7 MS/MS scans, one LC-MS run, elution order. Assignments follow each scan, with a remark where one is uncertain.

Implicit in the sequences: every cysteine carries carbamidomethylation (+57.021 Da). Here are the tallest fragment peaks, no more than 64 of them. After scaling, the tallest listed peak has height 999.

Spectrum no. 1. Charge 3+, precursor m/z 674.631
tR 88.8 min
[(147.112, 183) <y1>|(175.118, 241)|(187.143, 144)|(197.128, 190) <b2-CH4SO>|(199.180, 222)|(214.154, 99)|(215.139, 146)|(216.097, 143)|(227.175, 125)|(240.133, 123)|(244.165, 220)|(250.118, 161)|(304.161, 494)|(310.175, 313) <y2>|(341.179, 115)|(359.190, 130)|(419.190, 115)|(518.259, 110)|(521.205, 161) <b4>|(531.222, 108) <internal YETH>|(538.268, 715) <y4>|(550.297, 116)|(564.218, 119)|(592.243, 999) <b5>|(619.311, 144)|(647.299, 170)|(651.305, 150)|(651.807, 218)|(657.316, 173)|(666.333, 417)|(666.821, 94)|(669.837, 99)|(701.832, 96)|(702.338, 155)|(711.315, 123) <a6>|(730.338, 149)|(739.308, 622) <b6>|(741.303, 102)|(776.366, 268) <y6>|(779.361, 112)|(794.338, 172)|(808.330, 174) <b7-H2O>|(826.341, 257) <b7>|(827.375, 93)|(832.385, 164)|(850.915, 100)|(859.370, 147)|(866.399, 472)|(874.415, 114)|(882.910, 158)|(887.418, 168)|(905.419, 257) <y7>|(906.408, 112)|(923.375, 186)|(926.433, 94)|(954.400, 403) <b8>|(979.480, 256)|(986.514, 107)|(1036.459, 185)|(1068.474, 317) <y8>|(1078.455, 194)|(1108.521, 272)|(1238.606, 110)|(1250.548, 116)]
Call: M[+15.9949]LD[-18.0106]YAFSQYETHPMYK
Assignment confidence: 0.85
Alternatives: another sequence or form 0.15
Modified residues: oxidation on M1 and dehydration on D3 | Formula: C93H128N20O27S2 | Explained intensity: 39% | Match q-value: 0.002

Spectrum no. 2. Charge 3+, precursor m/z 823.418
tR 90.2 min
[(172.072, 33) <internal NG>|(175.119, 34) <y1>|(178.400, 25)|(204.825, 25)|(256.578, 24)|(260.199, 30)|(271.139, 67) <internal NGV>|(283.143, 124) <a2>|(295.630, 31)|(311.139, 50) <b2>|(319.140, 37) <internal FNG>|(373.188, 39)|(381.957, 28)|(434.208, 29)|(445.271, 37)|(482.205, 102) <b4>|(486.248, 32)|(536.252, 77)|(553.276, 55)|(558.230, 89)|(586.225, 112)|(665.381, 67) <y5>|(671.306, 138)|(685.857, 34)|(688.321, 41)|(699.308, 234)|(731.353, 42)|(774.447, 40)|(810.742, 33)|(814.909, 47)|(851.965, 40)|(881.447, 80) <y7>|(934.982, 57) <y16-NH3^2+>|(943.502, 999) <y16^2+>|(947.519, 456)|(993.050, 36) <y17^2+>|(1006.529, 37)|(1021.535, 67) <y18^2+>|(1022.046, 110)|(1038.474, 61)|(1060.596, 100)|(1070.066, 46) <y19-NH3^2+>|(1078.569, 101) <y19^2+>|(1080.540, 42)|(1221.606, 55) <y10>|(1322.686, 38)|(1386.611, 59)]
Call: YFNGVPSPVKRPQDTDMVIFR via the M+2 peak
Assignment confidence: 0.75
Alternatives: YFN[+0.9840]GVPSPVKRPQDTDMVIFR via the M+1 peak 0.15
The extra dalton could be deamidation or an isotope peak.

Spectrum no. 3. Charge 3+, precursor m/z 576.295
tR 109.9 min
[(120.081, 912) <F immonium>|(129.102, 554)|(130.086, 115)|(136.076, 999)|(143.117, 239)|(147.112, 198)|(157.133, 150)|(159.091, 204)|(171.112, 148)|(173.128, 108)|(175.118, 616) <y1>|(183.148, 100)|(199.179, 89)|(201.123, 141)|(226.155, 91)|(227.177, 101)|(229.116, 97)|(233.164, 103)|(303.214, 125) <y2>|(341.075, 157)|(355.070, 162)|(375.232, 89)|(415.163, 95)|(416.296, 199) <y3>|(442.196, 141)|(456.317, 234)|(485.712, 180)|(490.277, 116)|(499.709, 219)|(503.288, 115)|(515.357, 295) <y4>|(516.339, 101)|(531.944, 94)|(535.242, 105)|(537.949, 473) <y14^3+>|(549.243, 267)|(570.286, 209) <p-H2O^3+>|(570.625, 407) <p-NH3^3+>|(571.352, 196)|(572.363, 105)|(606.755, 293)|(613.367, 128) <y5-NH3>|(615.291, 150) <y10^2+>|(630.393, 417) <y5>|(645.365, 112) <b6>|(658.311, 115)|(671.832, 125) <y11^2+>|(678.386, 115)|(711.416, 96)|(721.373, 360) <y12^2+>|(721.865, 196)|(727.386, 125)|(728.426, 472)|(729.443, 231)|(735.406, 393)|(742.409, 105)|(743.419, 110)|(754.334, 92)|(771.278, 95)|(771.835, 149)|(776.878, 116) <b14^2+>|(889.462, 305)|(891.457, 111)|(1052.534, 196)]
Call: DGIVIFEGEVDVLKR plus a calcium ion in place of two protons (+37.947 Da), site not determined
Assignment confidence: 0.90
Alternatives: none close

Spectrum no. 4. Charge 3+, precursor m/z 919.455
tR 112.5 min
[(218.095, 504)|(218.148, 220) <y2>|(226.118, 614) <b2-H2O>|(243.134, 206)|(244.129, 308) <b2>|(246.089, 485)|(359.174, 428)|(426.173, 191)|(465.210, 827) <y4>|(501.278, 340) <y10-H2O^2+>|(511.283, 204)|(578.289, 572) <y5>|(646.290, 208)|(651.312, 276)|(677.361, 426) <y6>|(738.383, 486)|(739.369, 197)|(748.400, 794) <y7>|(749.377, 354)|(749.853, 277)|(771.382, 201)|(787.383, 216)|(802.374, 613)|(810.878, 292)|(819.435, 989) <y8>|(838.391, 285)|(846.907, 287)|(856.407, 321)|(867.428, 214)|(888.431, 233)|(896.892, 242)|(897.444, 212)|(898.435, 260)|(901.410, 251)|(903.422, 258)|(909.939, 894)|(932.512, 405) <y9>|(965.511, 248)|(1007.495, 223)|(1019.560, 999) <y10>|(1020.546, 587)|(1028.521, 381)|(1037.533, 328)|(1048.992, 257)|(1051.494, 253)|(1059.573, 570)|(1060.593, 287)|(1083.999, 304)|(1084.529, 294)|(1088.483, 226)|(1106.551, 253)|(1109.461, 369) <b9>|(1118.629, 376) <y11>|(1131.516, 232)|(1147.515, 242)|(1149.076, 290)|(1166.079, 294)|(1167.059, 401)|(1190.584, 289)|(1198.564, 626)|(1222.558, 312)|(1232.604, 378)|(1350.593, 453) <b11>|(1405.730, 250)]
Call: DKICTFNDDIQGTGAVSLAAVLSCAK via the M+2 peak
Assignment confidence: 0.99
Alternatives: none close
Modified residues: only the fixed ones | Formula: C116H192N32O41S2 | Explained intensity: 32% | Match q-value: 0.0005

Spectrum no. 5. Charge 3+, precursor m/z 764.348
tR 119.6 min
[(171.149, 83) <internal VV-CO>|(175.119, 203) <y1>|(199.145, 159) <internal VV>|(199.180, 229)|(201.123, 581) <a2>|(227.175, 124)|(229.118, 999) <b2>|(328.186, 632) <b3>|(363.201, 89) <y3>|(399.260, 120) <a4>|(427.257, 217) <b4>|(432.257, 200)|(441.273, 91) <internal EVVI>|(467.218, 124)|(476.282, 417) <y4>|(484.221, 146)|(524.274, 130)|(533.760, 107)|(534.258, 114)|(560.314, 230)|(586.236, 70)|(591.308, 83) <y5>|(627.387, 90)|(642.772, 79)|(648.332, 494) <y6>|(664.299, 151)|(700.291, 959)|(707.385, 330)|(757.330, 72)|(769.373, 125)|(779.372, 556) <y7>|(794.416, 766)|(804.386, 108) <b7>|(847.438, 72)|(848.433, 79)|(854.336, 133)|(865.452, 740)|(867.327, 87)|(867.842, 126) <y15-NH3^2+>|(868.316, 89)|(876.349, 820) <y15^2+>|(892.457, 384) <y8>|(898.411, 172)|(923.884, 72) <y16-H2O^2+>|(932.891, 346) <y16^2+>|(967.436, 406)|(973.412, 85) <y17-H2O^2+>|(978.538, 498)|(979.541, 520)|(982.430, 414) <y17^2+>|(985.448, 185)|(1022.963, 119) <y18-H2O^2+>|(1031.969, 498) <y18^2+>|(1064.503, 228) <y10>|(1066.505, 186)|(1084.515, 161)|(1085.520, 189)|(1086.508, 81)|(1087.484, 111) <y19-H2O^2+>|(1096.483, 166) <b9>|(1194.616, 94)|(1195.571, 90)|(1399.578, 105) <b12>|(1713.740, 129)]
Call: VEVVIPEEYMGDIMGDITSR with a calcium ion in place of two protons (+37.947 Da) (unlocalised)
Assignment confidence: 0.90
Alternatives: none close

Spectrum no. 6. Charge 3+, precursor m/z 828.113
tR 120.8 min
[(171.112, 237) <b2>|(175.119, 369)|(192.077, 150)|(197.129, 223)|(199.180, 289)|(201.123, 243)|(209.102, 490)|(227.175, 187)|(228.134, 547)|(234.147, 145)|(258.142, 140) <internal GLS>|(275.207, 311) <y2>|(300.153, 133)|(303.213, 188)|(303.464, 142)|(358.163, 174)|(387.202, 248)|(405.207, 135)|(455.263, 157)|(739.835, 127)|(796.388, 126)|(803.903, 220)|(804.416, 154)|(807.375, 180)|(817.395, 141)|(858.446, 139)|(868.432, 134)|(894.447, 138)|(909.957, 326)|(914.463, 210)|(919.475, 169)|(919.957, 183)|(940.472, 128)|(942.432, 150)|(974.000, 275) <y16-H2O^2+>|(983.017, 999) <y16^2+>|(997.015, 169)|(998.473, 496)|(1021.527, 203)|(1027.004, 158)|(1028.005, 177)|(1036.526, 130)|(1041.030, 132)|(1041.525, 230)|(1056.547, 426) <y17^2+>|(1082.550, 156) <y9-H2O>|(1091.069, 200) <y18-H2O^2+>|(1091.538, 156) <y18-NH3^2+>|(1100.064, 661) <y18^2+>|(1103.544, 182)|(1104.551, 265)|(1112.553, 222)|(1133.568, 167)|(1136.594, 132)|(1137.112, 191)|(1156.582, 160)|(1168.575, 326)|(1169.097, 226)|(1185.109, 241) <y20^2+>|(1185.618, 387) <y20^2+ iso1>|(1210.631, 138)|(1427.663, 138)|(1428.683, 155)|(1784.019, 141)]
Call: LGLSFPQNWLLIADQFNIVKK + a potassium ion in place of a proton (+37.956 Da) (site open)
Assignment confidence: 0.40
Alternatives: another sequence or form 0.60

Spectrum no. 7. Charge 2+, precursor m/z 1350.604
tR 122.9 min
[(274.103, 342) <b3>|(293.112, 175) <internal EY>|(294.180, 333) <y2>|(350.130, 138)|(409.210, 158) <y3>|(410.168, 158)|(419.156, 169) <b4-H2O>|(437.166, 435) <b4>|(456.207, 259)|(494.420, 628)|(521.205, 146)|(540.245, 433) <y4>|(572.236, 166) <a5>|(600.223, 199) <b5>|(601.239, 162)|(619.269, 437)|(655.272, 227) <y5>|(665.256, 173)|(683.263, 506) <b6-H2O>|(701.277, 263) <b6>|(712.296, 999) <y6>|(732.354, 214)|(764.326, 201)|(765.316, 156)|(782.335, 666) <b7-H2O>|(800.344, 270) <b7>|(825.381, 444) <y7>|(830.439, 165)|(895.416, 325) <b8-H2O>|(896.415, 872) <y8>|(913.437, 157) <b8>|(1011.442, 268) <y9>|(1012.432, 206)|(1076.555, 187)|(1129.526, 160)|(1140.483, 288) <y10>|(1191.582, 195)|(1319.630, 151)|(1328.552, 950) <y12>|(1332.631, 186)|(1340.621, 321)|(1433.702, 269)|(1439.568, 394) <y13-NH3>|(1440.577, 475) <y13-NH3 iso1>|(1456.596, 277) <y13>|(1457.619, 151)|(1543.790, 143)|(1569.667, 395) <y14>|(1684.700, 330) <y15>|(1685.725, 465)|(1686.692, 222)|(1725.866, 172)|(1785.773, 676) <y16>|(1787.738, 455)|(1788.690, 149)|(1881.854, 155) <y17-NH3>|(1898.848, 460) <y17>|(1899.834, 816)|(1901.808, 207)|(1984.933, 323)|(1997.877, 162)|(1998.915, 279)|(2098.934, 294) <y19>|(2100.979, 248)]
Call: SGEYYTVLTDIQGMEDALGDMDFK via the M+2 peak
Assignment confidence: 0.99
Alternatives: none close
Modified residues: none | Formula: C117H176N26O43S2 | Explained intensity: 59% | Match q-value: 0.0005

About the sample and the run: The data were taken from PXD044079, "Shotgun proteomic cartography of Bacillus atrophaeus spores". Source species: Bacillus atrophaeus ATCC 9372. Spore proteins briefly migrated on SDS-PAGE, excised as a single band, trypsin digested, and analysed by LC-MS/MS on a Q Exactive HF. Sample details: strain: ATCC 9372; material: spores; extract: SDS-PAGE single band, trypsin digest. The proteins had been digested by trypsin. Instrument used: Q Exactive HF.